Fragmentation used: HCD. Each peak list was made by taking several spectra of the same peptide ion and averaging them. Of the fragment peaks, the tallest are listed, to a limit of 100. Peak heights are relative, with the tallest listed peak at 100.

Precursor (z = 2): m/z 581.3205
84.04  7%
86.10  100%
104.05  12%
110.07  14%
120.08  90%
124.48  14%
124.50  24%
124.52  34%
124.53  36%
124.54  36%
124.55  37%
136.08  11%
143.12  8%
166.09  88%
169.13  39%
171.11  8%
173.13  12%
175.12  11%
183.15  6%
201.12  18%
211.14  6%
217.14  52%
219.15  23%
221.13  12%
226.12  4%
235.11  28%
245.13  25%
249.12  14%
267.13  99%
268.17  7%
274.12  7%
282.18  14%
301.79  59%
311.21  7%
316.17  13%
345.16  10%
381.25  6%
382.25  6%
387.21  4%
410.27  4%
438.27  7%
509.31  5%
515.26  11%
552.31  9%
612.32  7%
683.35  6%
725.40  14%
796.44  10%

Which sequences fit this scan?
IMAAAGPLAVTF (high, 99%)

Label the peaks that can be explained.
[(86.10, "L/I immonium"), (267.13, "y2"), (120.08, "F immonium"), (166.09, "y1"), (217.14, "a2"), (245.13, "b2"), (201.12, "VT internal"), (249.12, "y2-H2O"), (282.18, "PLA internal"), (725.40, "b8"), (316.17, "b3"), (104.05, "M immonium"), (173.13, "VT-CO internal"), (515.26, "b6"), (345.16, "MAAA internal"), (796.44, "b9"), (171.11, "AV internal"), (143.12, "AV-CO internal"), (612.32, "b7"), (274.12, "MAA internal"), (268.17, "GPL internal"), (183.15, "PL-CO internal"), (211.14, "PL internal"), (381.25, "PLAV internal"), (226.12, "AGP internal"), (387.21, "b4")]

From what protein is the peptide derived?
PF03932 family protein CutC (cutC, P67826), residues 109 to 120.

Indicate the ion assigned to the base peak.
Identity of m/z 86.10: L/I immonium - the immonium ion of leucine or isoleucine.

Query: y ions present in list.
y1 and y2.